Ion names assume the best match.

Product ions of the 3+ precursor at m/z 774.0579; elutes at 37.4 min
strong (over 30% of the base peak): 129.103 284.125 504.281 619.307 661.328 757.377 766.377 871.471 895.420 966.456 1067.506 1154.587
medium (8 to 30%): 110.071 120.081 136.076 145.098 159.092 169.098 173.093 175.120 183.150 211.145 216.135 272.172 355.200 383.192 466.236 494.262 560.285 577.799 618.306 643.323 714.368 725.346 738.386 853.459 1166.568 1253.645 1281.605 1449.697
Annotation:
m/z 120.081: immonium F
m/z 145.098: internal-AT-CO
m/z 159.092: immonium W
m/z 169.098: internal-PA
m/z 173.093: internal-AT
m/z 175.120: y1
m/z 183.150: internal-PL-CO
m/z 211.145: internal-PL
m/z 216.135: b2
m/z 284.125: internal-PAD
m/z 383.192: internal-PADV
m/z 494.262: internal-PLPAD
m/z 504.281: y4
m/z 560.285: b5
m/z 577.799: b11(2+)
m/z 619.307: y5
m/z 643.323: b6-H2O
m/z 661.328: b6
m/z 725.346: y13(2+)
m/z 766.377: y6
m/z 853.459: b8-H2O
m/z 871.471: b8
m/z 895.420: y7
m/z 966.456: y8
m/z 1067.506: y9
m/z 1154.587: b11
m/z 1166.568: y10
m/z 1253.645: b12
m/z 1281.605: y11
m/z 1449.697: y13
Call: SKWSATPLPADVTAEFDTLDR, probability 0.99
PTMs: none
Elemental formula: C103H158N26O35
Precursor mass error: +5.8 ppm
Explained intensity: 83%
Backbone bonds with an ion: 13 of 20
Observed mass: 2319.152 Da
Order taken from the database: S1-K2, W3-A5, P7-L8, P9-A10, T18-D20

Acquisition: Species listed for the study: Nitratidesulfovibrio vulgaris str. Hildenborough and Methanococcus maripaludis S2. Sample details: material: whole cells; medium: CCMA medium, anaerobic, 37 °C; time: stationary phase. Cleaved with trypsin. The instrument in this experiment was Orbitrap Exploris 480; ions were fragmented by HCD.